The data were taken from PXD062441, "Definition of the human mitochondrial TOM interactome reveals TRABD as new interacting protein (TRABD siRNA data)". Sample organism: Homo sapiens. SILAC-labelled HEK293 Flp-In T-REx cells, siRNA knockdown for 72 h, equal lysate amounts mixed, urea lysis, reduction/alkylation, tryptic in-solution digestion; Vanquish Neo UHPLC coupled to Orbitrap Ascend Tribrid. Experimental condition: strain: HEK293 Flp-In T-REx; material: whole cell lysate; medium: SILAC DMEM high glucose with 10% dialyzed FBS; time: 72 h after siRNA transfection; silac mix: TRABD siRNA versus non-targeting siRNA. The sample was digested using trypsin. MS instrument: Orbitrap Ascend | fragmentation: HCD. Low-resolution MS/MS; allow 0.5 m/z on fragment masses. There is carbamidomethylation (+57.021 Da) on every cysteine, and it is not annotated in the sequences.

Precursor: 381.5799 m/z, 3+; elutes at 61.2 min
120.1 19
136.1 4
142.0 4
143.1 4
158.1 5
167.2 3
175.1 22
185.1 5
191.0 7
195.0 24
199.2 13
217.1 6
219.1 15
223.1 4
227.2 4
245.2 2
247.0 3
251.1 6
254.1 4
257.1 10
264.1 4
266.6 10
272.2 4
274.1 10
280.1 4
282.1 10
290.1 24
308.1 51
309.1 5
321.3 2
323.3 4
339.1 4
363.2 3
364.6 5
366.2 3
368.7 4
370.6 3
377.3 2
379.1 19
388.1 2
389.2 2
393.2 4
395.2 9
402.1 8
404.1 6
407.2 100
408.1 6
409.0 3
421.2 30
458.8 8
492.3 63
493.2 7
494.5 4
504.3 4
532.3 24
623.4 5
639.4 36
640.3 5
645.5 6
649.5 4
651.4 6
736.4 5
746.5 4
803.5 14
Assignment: LLLGTLHLPR[+10.0083]
Certainty: almost certain, 99%
PTMs: a heavy SILAC label on R10; Formula: C47[13C]6H93N11[15N]4O12; Calculated mass: 1141.7211 Da; Bonds covered: 8 of 9; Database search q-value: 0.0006; Protein match: Negative elongation factor A (NELFA, Q9H3P2); Species: Homo sapiens; Neutral mass: 1141.718 Da; Stretches of unproven order: none
Interpreted peaks: 185.1 [y(1)], 199.2 [a(2) or b(4)^2], 227.2 [b(2)], 266.6 [y(4)^2], 282.1 [y(2)], 379.1 [b(4)-H2O], 395.2 [y(3)], 458.8 [y(8)^2], 532.3 [y(4)], 645.5 [y(5)], 746.5 [y(6)], 803.5 [y(7)]